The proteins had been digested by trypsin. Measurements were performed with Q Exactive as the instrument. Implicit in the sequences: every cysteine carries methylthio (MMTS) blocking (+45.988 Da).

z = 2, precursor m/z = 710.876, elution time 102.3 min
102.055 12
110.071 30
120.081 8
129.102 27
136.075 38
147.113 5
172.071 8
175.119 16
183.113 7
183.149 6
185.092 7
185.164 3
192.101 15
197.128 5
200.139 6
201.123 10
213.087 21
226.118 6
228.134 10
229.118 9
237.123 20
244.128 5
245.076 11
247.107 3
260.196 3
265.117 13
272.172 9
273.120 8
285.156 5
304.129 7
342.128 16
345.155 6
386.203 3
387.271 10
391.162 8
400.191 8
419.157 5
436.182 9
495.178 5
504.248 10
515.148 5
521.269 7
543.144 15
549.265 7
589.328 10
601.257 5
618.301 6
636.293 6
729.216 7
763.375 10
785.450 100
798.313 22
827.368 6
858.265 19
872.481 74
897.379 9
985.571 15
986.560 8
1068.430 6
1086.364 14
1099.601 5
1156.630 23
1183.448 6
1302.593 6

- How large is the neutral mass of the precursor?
  Taking the proton mass 1.00728 off the m/z and then multiplying by 2 gives 1419.737 Da.

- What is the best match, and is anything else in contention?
  YTGNLSPVSDIVR
Confidence in the match: 99%

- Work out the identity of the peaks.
  136.075 = Imm-Y | 172.071 = internal GN | 175.119 = y1 | 183.113 = internal LS-H2O | 185.092 = internal SP | 197.128 = internal PV | 200.139 = internal NL-CO | 201.123 = internal LS | 228.134 = internal NL | 229.118 = internal DI | 237.123 = a2 | 247.107 = b2-H2O | 265.117 = b2 | 273.120 = internal TGN | 285.156 = internal GNL | 304.129 = b3-H2O | 386.203 = internal TGNL | 387.271 = y3 | 419.157 = b4-NH3 | 436.182 = b4 | 521.269 = a5 | 549.265 = b5 | 589.328 = y5 | 636.293 = b6 | 785.450 = y7 | 872.481 = y8 | 985.571 = y9 | 1099.601 = y10 | 1156.630 = y11

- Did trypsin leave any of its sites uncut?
  There are none.

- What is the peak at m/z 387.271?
  For m/z 387.271, the assignment is y3: the last 3 residues (IVR), charge 1+.

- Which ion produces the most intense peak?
  Assignment for m/z 785.450: y7, i.e. the last 7 residues (PVSDIVR), charge 1+.

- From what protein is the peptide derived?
  Axial budding pattern protein 2 (AXL2, P38928), residues 668 to 680.